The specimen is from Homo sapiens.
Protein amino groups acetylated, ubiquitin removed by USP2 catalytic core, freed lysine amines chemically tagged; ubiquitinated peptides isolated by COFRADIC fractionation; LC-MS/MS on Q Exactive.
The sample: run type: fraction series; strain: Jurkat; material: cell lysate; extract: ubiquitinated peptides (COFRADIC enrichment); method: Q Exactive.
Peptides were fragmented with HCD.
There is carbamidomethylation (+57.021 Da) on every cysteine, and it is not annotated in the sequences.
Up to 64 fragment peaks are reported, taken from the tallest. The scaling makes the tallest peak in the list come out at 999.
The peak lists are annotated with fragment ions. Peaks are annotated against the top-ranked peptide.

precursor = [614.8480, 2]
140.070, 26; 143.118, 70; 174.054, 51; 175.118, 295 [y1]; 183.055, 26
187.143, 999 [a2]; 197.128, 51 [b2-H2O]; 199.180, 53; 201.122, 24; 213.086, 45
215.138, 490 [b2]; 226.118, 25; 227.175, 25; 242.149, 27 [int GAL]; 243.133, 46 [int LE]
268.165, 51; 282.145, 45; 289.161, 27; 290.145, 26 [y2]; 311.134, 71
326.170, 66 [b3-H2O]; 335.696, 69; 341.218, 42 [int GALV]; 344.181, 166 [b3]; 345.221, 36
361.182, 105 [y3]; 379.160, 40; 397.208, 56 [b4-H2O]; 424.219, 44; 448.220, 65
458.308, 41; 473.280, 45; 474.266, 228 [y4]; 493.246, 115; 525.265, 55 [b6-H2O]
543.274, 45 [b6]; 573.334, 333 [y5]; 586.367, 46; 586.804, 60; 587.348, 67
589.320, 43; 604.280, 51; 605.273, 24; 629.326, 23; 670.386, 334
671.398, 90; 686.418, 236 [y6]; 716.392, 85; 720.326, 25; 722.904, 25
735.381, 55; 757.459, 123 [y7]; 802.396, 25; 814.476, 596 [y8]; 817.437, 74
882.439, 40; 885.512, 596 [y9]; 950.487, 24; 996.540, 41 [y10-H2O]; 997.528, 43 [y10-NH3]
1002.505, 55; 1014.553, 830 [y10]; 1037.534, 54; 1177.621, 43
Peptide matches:
  TLEAGALVLADR: very strong
Elemental formula: C53H93N15O18
Intensity explained: 71%
Cleavages seen: 10 of 11
Protein's organism: Homo sapiens
Observed mass: 1227.681 Da